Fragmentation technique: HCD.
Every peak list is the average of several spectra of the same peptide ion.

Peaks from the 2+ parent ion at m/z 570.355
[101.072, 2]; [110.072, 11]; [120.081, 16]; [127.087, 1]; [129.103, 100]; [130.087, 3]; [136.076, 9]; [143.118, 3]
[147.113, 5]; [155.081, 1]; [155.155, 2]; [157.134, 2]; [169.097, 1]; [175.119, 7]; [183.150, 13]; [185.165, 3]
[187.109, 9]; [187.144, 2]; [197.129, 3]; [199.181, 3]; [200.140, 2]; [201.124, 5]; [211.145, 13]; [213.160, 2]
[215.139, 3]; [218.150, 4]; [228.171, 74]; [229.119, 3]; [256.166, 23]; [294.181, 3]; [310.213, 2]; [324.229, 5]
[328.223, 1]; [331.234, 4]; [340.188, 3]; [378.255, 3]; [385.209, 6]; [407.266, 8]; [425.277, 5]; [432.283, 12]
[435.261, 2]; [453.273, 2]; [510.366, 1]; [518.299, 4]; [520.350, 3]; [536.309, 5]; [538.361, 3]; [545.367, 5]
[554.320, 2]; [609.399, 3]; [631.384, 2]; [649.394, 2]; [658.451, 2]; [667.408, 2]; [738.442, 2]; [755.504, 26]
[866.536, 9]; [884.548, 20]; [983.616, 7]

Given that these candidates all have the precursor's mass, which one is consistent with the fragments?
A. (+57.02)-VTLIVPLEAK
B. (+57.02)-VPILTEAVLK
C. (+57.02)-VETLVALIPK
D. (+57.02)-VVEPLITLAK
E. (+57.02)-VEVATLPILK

D
For the b and y ions, the match counts are 3 for A, 2 for B, 2 for C, 12 for D and 5 for E.

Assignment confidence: almost certain, 99%
Labelled peaks: a1 (129.10), y1-NH3 (130.09), y1 (147.11), internal PL-CO (183.15), internal IT-CO (187.14), internal IT-H2O (197.13), y2-H2O (200.14), y2-NH3 (201.12), internal PL (211.15), internal IT (215.14), y2 (218.15), a2 (228.17), internal VE (229.12), b2 (256.17), internal LIT-H2O (310.21), internal PLI (324.23), internal LIT (328.22), y3 (331.23), internal EPL (340.19), y7++ (378.26), b3 (385.21), internal PLIT (425.28), y4 (432.28), internal EPLI (453.27), internal PLITL (538.36), y5 (545.37), internal PLITLA (609.40), y6 (658.45), y7 (755.50), y8-H2O (866.54), y8 (884.55), y9 (983.62)